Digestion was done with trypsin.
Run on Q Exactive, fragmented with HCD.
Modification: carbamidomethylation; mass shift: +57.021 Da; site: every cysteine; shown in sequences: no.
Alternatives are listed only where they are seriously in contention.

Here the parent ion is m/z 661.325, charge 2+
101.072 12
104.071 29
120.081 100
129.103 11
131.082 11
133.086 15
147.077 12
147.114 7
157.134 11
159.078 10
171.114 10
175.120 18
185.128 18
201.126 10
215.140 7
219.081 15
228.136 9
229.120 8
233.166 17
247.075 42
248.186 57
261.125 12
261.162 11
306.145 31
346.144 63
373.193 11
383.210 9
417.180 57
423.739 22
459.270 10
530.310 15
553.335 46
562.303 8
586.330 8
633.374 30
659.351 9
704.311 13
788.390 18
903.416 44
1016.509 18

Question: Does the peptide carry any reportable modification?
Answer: None.

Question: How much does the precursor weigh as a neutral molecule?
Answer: Neutral mass = 2 × (m/z − 1.00728) = 1320.635 Da.

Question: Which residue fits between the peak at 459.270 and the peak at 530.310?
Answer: Peak-to-peak difference 71.040; matches alanine (A), residue mass 71.037.

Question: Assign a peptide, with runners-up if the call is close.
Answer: SAFLDEEAGVQR [near certain, 99%]

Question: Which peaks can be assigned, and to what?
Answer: y(1) at 175.120, y(4) at 459.270, y(5) at 530.310, y(6) at 659.351, y(7) at 788.390, y(8) at 903.416, y(9) at 1016.509, b(2) at 159.078, b(3) at 306.145, a(2) at 131.082, int AGV at 228.136, immonium Q at 101.072, immonium F at 120.081

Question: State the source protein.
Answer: Uncharacterized protein (AXG93_441s1190, A0A176W2S6), residues 78 to 89 (shared; other genes: 1).

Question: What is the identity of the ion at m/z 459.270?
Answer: The m/z 459.270 peak is y(4), meaning the last 4 residues (GVQR), charge 1+.

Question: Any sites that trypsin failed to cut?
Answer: There are none.